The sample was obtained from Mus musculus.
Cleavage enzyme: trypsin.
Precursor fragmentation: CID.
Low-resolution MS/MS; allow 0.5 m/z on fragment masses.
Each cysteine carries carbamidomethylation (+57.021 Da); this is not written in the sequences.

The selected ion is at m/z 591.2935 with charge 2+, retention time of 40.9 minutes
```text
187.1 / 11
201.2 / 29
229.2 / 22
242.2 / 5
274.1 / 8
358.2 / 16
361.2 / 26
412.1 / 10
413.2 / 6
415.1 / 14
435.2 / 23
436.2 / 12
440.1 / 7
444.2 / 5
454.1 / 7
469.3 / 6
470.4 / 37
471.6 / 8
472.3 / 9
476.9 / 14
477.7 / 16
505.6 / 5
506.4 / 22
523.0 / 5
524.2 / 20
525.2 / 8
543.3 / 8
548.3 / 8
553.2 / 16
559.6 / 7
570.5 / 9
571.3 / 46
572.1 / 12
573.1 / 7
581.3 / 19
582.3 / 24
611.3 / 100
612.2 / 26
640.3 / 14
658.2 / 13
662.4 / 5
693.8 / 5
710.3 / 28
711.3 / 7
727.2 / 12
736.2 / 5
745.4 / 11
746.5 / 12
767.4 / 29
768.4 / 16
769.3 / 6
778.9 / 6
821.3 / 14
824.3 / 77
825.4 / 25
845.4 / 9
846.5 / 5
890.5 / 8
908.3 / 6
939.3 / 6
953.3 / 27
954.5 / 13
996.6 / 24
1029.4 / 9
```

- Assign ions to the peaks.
  274.1 -> y2 +VR, 361.2 -> y3 +S, 524.2 -> y4 +Y, 611.3 -> y5 +S, 710.3 -> y6 +V, 767.4 -> y7 +G, 824.3 -> y8 +G, 953.3 -> y9 +E, 229.2 -> b2 +DL, 358.2 -> b3 +E, 415.1 -> b4 +G, 472.3 -> b5 +G, 571.3 -> b6 +V, 658.2 -> b7 +S, 821.3 -> b8 +Y, 908.3 -> b9 +S, 454.1 -> b5-H2O, 553.2 -> b6-H2O, 640.3 -> b7-H2O, 890.5 -> b9-H2O, 201.2 -> a2, 444.2 -> a5, 543.3 -> a6, 582.3 -> p-H2O++, 525.2 -> y4 isotope, 572.1 -> b6 isotope, 612.2 -> y5 isotope, 711.3 -> y6 isotope, 768.4 -> y7 isotope, 825.4 -> y8 isotope, 954.5 -> y9 isotope

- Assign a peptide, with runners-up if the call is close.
  DLEGGVSYSVR
Estimated confidence: almost certain
Close rivals: nothing close